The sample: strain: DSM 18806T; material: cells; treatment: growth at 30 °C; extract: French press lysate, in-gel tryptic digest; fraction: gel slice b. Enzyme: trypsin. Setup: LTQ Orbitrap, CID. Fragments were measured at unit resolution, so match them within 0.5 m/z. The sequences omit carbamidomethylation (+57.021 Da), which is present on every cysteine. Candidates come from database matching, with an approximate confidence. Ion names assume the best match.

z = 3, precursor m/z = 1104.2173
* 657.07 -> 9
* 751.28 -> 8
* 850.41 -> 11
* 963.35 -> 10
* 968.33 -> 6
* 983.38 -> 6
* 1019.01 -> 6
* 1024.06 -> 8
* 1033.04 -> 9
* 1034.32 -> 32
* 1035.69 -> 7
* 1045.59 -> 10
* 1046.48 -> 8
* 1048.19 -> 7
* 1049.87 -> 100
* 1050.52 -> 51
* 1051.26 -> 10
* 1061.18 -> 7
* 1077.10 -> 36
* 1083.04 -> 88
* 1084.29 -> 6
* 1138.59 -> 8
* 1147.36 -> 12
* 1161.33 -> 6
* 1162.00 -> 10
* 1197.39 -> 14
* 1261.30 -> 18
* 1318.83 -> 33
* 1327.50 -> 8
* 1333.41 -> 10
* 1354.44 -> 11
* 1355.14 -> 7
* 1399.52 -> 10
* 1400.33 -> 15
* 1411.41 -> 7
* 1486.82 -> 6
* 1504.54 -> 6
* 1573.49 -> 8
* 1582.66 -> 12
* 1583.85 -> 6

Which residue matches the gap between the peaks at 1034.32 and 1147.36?
With a residue mass of 113.08, leucine or isoleucine (L/I) matches the gap of 113.04.

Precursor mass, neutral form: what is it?
Result 3309.630 Da; calc: (m/z − 1.00728) × 3.

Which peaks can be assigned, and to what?
751.28 (y6) | 850.41 (y7) | 963.35 (y8) | 1034.32 (y9) | 1147.36 (y10) | 1504.54 (y13) | 983.38 (y17++) | 1048.19 (y18++) | 1162.00 (y20++) | 1197.39 (y21++) | 1261.30 (y22++) | 1318.83 (y23++) | 1354.44 (y24++) | 1061.18 (y28+++) | 968.33 (b17++) | 1033.04 (b18++) | 657.07 (b6-H2O) | 1327.50 (b12-H2O) | 1024.06 (b18-H2O++)

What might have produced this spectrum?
{"EMETLADKAINECTTVEEVIALVEEM[Oxidation]KAK": "99%"}

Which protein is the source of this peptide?
Phosphoenolpyruvate-protein phosphotransferase (C8U37_10192, A0A2T5IR09), residues 546 to 574.